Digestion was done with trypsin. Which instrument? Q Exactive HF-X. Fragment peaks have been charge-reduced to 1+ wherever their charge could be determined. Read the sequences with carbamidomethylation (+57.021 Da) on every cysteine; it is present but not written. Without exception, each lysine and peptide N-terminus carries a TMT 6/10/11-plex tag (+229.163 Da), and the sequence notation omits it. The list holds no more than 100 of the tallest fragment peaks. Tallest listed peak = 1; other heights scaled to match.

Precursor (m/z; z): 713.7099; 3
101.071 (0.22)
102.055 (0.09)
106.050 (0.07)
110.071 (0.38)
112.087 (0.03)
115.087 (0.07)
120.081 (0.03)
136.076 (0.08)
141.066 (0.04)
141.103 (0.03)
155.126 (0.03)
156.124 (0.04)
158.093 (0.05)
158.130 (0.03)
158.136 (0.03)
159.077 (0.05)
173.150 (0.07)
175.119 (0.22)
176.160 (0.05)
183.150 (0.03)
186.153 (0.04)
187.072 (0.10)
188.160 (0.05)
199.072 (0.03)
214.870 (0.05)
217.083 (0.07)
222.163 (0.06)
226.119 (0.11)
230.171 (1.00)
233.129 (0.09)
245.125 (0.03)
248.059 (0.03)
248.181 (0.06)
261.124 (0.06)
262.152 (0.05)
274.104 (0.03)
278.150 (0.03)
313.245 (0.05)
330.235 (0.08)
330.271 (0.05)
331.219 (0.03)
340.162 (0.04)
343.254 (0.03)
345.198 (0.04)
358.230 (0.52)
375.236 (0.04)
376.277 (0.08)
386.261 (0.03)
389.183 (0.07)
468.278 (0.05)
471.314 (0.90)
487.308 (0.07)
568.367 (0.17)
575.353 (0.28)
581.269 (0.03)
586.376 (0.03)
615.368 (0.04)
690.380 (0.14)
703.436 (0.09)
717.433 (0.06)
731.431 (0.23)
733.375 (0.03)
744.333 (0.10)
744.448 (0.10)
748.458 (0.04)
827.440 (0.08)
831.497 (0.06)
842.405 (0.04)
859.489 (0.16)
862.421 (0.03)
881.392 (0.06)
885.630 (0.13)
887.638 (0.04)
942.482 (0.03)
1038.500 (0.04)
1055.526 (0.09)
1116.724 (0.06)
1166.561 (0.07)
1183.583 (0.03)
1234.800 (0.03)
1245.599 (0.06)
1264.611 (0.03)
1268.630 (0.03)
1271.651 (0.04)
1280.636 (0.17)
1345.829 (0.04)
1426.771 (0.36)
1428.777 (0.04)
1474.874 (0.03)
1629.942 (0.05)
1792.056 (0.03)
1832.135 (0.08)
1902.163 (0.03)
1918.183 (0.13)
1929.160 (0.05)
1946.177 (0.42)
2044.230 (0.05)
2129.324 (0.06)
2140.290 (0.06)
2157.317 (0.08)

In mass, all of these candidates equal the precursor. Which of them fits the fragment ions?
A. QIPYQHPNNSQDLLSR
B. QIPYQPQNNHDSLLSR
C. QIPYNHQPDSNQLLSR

QIPYQPQNNHDSLLSR, option B.

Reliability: confident
Fragment annotation:
175.119 y1
262.152 y2
375.236 y3
575.353 y5
690.380 y6
827.440 y7
1055.526 y9
1183.583 y10
1280.636 y11
358.230 b1
471.314 b2
568.367 b3
731.431 b4
859.489 b5
158.093 y1-NH3
245.125 y2-NH3
1038.500 y9-NH3
1166.561 y10-NH3
330.235 a1
703.436 a4
831.497 a5
340.162 int PQN
389.183 int PYQ
101.071 immonium Q
110.071 immonium H
112.087 immonium R-NH3
136.076 immonium Y
230.171 tag ion